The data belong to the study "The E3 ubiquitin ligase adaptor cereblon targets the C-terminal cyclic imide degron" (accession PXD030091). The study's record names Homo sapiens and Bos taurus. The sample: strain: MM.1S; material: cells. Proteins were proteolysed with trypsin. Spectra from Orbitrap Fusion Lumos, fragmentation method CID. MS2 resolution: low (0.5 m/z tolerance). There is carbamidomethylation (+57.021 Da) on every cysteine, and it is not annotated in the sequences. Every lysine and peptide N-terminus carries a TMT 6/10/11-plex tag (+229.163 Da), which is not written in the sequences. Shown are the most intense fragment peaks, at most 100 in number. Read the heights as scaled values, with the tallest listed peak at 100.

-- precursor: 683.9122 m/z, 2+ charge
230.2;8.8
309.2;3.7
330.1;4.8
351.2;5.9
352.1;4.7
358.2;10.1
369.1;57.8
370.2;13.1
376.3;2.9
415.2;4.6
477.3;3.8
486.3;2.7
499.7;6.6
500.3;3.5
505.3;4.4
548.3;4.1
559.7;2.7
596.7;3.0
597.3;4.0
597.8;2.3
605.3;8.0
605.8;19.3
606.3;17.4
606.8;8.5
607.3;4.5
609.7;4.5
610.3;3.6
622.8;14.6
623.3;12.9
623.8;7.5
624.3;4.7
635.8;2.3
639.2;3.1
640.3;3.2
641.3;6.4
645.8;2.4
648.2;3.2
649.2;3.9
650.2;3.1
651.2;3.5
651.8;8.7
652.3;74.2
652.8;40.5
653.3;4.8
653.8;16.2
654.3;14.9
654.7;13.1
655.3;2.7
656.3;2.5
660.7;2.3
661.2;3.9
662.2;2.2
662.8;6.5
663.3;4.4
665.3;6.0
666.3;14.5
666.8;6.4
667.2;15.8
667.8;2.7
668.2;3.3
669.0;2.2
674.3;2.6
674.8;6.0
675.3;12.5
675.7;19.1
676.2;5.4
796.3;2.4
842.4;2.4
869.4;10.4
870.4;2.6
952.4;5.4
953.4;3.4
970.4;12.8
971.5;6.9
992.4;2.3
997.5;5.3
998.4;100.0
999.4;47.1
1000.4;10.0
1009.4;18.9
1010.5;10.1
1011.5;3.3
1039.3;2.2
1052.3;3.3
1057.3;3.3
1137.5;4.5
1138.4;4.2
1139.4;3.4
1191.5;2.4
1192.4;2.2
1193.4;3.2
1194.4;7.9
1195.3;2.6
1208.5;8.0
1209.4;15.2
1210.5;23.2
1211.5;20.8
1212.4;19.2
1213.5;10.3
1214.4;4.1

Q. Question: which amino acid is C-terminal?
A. R, that is, arginine.

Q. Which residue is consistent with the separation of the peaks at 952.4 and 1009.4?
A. Observed 57.0, residue mass 57.0, matched to glycine (G).

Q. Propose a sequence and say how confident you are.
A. QGPKEPPR (0.95)

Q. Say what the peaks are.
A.
330.1  a1
358.2  b1
369.1  y3
370.2  y3 isotope
415.2  b2
869.4  b4
870.4  b4 isotope
952.4  y6
953.4  y6 isotope
992.4  y7-NH3
998.4  b5
999.4  b5 isotope
1009.4  y7
1010.5  y7 isotope